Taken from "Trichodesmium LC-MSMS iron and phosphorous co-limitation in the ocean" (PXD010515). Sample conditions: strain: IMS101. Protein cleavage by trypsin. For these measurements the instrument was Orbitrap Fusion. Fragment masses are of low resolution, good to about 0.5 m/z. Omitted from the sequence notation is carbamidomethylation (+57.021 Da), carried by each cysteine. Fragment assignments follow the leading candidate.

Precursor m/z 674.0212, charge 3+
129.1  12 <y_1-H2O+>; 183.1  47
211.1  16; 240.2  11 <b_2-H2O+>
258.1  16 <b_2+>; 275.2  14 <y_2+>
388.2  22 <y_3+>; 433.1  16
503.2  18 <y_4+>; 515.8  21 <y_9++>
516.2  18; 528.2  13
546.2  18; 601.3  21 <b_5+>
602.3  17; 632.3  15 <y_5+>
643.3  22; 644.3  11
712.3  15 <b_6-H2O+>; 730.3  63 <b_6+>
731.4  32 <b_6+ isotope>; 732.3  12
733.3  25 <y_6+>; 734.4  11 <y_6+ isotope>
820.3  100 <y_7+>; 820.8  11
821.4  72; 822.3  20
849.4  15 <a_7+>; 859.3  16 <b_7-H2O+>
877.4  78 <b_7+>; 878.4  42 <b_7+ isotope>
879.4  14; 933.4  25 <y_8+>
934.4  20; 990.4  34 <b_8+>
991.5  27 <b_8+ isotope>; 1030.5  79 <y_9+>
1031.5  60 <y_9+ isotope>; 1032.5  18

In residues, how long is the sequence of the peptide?
Peptide length = 17 residues.

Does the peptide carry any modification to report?
The answer is no.

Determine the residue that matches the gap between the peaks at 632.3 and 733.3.
Delta = 101.0; match: threonine (T) (residue mass 101.0).

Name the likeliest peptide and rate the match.
KEETLEFLPISTEDLQK
Match confidence: 0.99
Other contenders: none close